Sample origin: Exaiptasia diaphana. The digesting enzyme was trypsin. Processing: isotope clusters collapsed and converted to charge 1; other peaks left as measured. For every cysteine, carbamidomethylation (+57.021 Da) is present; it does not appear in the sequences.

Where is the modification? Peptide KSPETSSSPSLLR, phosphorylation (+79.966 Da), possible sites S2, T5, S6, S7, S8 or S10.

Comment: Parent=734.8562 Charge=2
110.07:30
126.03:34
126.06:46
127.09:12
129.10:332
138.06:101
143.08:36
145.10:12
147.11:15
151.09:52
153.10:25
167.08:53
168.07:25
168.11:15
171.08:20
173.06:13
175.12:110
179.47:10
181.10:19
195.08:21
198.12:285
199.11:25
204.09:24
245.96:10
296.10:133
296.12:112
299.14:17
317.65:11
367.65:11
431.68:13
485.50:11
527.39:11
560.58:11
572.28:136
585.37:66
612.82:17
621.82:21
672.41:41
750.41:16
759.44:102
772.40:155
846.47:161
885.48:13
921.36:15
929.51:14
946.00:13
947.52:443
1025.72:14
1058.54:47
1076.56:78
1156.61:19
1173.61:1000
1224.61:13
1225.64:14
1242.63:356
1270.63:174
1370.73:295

So it is S2: KS[Phospho]PETSSSPSLLR. A fit to b2+ at 296.10, y9+ at 947.52 and y11+ at 1173.61 is obtained with S2 and not with T5. y8+ at 846.47, y9+ at 947.52 and y11+ at 1173.61 can be matched with the modification on S2, but not with it on S6. Compatible with y8+ at 846.47, y9+ at 947.52 and y11+ at 1173.61: S2. Not compatible: S7.

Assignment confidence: firm
Ion assignments: 175.12 = y1+ | 198.12 = b2-H3PO4+ | 296.10 = b2+ | 585.37 = y5+ | 621.82 = y12-H3PO4++ | 672.41 = y6+ | 759.44 = y7+ | 846.47 = y8+ | 929.51 = y9-H2O+ | 947.52 = y9+ | 1058.54 = y10-H2O+ | 1076.56 = y10+ | 1173.61 = y11+ | 1242.63 = y12-H3PO4+